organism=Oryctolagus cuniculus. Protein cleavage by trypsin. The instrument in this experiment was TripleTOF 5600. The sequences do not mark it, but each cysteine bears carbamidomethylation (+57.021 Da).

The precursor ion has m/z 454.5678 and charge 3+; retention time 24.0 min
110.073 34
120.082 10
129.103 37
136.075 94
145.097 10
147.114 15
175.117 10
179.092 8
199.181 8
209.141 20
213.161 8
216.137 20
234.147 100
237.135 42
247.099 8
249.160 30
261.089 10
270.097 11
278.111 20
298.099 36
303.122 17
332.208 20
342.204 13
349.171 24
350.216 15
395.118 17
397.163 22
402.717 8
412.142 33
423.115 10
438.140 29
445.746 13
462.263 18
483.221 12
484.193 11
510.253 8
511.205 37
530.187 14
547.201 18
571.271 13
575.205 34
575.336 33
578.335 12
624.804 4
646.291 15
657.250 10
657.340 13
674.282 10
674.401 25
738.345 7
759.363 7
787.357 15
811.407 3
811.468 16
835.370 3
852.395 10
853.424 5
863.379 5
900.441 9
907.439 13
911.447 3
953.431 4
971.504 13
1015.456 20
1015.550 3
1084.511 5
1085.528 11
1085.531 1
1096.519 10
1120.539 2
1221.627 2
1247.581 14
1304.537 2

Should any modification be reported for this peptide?
Negative.

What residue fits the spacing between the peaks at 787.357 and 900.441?
Gap: 113.084 | Match: leucine or isoleucine (L/I) | Residue mass: 113.084

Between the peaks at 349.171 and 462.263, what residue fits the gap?
Between the peaks lies a gap of 113.092, matching leucine or isoleucine (L/I), for which the residue mass is 113.084.

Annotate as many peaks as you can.
147.114 -> y1 +K, 234.147 -> y2 +S, 349.171 -> y3 +D, 462.263 -> y4 +L, 575.336 -> y5 +L, 674.401 -> y6 +V, 811.468 -> y7 +H, 971.504 -> y8 +C, 1085.531 -> y9 +N, 624.804 -> y10^2 +Y, 787.357 -> b6, 900.441 -> b7 +L, 129.103 -> y1-18, 216.137 -> y2-18, 249.160 -> a2, 759.363 -> a6, 342.204 -> internal LLD, 397.163 -> internal CHV, 412.142 -> internal NCH, 510.253 -> internal CHVL, 511.205 -> internal NCHV, 575.205 -> internal YNCH, 110.073 -> imm H, 136.075 -> imm Y

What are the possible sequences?
1. IYNCHVLLDSK (prob. 0.99)

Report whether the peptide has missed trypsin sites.
Zero.